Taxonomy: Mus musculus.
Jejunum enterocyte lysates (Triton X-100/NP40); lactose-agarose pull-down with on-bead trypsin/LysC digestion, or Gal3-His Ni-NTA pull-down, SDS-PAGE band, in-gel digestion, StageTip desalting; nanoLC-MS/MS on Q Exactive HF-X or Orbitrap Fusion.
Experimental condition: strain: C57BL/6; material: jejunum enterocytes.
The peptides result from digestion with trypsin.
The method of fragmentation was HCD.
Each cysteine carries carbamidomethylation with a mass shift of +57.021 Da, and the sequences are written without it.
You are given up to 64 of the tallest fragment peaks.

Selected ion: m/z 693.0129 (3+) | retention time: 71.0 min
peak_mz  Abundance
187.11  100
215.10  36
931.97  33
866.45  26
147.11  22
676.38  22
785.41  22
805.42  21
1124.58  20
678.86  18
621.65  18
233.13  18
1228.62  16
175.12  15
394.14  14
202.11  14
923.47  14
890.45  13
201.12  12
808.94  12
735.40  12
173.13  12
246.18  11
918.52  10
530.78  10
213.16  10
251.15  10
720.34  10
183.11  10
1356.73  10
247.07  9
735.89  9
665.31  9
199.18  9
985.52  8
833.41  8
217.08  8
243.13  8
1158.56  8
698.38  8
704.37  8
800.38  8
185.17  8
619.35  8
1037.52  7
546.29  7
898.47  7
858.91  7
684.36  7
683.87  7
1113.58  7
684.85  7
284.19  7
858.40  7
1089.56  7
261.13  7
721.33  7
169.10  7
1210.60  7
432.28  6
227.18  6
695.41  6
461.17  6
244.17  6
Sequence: DVMDFIKDQSLSHESVVK
Chance of being right: 99%
Modifications: none
Monoisotopic mass: 2076.0198 Da
Matched intensity: 55%
Cleavages seen: 14 of 17
Source protein: Zinc finger ZZ-type and EF-hand domain-containing protein 1 (Zzef1, Q5SSH7)
Protein positions: 1557-1574
Species: Mus musculus
Neutral mass: 2076.017 Da
Assigned peaks: {"y1": 147.11, "y2": 246.18, "y3(2+)": 173.13, "y4": 432.28, "y6": 698.38, "y7": 785.41, "y9": 985.52, "y10": 1113.58, "y11": 1228.62, "y12": 1356.73, "y12(2+)": 678.86, "y13(2+)": 735.40, "y14(2+)": 808.94, "y15(2+)": 866.45, "y16(2+)": 931.97, "y16(3+)": 621.65, "b2": 215.10, "b4": 461.17, "b6": 721.33, "y11-H2O": 1210.60, "a2": 187.11, "internal-SL-H2O": 183.11, "internal-SL": 201.12, "internal-ES": 217.08, "internal-MD": 247.07, "internal-MDF": 394.14}